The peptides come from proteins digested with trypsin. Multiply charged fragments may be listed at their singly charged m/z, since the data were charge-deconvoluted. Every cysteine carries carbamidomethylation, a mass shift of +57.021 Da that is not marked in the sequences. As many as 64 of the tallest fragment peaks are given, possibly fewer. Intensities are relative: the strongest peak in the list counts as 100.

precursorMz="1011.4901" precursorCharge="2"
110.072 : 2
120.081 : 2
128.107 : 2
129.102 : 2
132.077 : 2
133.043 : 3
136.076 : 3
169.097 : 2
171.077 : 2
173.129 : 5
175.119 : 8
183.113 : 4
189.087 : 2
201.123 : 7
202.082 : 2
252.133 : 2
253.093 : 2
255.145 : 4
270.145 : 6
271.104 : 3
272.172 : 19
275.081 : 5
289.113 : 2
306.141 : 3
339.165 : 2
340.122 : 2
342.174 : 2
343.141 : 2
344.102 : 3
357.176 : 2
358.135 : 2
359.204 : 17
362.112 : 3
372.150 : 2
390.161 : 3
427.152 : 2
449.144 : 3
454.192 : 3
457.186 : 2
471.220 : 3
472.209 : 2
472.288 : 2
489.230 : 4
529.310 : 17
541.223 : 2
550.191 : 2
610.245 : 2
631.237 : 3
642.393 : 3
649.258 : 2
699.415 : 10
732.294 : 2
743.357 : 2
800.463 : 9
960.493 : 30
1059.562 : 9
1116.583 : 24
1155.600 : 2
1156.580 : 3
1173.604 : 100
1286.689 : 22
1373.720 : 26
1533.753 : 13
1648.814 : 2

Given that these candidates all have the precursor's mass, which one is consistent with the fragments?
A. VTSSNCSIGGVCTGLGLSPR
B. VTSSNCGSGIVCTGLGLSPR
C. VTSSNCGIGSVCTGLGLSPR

A
Counting the matched b and y ions gives 18 for A, 15 for B and 15 for C.

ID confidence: very high
Marked peaks: 1173.604 [y12+], 960.493 [y9+], 1373.720 [y14+], 1116.583 [y11+], 1286.689 [y13+], 272.172 [y2+], 529.310 [y5+], 359.204 [y3+], 1533.753 [y15+], 699.415 [y7+], 800.463 [y8+], 1059.562 [y10+], 175.119 [y1+], 201.123 [b2+], 270.145 [b3-H2O+], 173.129 [a2+], 275.081 [internal NC], 255.145 [y2-NH3+], 489.230 [b5+], 183.113 [b2-H2O+], 642.393 [y6+], 362.112 [internal SNC], 133.043 [imm(C(cam))], 449.144 [internal SSNC], 271.104 [internal SSN-H2O], 344.102 [internal SNC-H2O], 1156.580 [y12-NH3+], 471.220 [b5-H2O+], 390.161 [internal TSSN], 649.258 [b6+], 472.288 [y4+], 202.082 [internal SN], 357.176 [b4-H2O+], 289.113 [internal SSN], 189.087 [internal TS], 342.174 [y3-NH3+], 171.077 [internal TS-H2O], 1155.600 [y12-H2O+]